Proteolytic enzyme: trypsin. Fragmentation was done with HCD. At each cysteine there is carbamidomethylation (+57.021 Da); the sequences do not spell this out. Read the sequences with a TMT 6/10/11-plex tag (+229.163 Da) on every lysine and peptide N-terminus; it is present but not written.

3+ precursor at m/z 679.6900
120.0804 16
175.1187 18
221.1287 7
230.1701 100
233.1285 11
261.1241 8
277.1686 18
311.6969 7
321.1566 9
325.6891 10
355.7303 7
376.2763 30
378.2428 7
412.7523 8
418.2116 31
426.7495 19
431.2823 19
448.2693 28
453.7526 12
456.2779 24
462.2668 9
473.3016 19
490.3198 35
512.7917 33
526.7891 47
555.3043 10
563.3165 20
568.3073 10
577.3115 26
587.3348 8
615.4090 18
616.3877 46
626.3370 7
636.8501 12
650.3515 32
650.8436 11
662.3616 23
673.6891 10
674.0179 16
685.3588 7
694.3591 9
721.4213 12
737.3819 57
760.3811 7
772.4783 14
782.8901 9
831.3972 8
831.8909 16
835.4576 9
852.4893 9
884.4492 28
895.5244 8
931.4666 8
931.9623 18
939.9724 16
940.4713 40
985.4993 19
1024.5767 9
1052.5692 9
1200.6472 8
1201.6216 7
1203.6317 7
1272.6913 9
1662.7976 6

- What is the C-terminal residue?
  Lysine, i.e. K.

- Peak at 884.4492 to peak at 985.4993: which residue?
  The gap amounts to 101.0501; the matching residue is threonine (T) at residue mass 101.0477.

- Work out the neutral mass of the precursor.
  2036.048 Da. Working: subtract the proton mass 1.00728 from the m/z, then multiply by 3.

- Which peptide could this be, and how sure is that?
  {"SRPPANAETFSCNK": 0.99}

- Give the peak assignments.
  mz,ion
376.28,y1
490.32,y2
650.35,y3
737.38,y4
884.45,y5
985.50,y6
782.89,y12^2+
473.30,b2
852.49,b6
426.75,b6^2+
462.27,b7^2+
1052.57,b8
526.79,b8^2+
577.31,b9^2+
650.84,b10^2+
694.36,b11^2+
831.40,b13^2+
456.28,b2-17
277.17,b3-17^2+
721.42,b5-17
835.46,b6-17
453.75,b7-17^2+
568.31,b9-18^2+
685.36,b11-18^2+
1024.58,a8
673.69,prec-18^3+
674.02,prec-17^3+
120.08,immonium F
230.17,tag ion

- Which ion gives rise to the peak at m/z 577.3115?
  Peak at m/z 577.3115, assigned b9^2+: the first 9 residues (SRPPANAET), charge 2+.

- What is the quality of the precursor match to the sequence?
  Theoretical m/z = 679.6911, thus error = -1.6 ppm.

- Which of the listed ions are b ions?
  b2, b6, b7, b8, b9, b10, b11 and b13.

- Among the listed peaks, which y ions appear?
  y1, y2, y3, y4, y5, y6 and y12.